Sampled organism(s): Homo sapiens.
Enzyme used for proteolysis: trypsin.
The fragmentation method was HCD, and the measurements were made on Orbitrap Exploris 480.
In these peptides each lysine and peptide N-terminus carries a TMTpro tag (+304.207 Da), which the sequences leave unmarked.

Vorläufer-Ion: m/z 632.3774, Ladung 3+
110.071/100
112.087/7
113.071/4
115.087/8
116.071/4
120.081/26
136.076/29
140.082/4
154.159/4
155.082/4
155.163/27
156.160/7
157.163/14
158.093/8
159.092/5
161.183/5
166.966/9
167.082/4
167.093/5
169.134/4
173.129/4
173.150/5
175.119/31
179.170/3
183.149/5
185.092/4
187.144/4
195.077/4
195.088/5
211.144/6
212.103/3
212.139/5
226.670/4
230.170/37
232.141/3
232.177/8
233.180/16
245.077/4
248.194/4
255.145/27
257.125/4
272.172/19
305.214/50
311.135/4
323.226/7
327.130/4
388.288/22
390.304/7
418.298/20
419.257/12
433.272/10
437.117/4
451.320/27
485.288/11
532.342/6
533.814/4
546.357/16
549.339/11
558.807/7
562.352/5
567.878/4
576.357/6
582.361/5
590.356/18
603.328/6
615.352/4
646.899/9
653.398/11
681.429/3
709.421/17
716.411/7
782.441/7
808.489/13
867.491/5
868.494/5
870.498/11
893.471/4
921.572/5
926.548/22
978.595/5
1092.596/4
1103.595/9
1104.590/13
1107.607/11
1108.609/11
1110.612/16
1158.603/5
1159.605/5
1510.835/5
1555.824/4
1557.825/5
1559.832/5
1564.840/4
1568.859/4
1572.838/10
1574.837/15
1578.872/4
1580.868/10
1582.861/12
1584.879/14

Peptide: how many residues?
11 residues.

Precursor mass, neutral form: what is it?
That works out to 1894.110 Da: (m/z − 1.00728) × 3.

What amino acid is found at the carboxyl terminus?
Arginine, i.e. R.

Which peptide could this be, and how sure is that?
KCEPIIMTVPR (prob. 0.99)

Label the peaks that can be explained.
imm. R-17 at 112.087, y_1-17 at 158.093, y_1 at 175.119, y_2-17 at 255.145, y_2 at 272.172, tag ion at 305.214, b_3^2 at 485.288, b_4^2 at 533.814, b_5^2 at 590.356, y_5 at 603.328, b_6^2 at 646.899, y_6 at 716.411, y_8 at 926.548, y_10 at 1158.603, y_10 13C at 1159.605

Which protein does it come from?
Coronin-1C (CORO1C, Q9ULV4), residues 342 to 352 (shared; other genes: 1).

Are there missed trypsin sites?
1 found, after K1.

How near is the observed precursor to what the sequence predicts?
From the calculated m/z, 632.3749, an error of +3.9 ppm follows.